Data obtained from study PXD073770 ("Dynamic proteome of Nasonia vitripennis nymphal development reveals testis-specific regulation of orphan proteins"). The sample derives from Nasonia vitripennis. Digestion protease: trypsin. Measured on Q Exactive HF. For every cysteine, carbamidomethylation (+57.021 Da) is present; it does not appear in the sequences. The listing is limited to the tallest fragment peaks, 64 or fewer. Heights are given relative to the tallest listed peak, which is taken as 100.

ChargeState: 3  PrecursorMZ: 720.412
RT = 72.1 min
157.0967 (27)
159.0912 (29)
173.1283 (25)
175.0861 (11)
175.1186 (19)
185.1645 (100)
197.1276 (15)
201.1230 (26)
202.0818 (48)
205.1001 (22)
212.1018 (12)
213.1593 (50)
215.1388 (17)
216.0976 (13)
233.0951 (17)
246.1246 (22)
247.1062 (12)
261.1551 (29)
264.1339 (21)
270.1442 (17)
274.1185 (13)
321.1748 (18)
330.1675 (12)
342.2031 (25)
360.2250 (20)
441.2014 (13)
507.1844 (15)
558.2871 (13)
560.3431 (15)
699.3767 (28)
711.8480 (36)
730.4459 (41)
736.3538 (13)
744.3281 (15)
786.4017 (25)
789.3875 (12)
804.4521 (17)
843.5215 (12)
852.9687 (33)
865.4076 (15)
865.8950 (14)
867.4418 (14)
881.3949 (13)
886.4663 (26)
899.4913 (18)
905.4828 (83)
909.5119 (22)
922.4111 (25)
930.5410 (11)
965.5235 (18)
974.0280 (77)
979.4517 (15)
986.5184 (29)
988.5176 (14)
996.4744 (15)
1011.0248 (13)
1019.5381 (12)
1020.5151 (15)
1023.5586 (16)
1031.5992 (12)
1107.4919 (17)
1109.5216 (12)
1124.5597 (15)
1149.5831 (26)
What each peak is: 261.1551: y3, 360.2250: y4, 560.3431: y6, 730.4459: y8, 843.5215: y9, 1031.5992: y11, 852.9687: y16++, 909.5119: y17++, 974.0280: y18++, 1023.5586: y19++, 213.1593: b2, 342.2031: b3, 965.5235: y18-NH3++, 886.4663: b7-NH3, 185.1645: a2
Leading candidate: LVEIYREPQTSLGLSIVGGK
P(correct): 0.90
Close rivals: none close
Calculated mass: 2158.1998 Da | Intensity explained: 34% | Backbone bonds with an ion: 10 of 19 | Order not shown by the fragments: Y5-Q9, T10-S11, G13-L14, S15-I16, G18-K20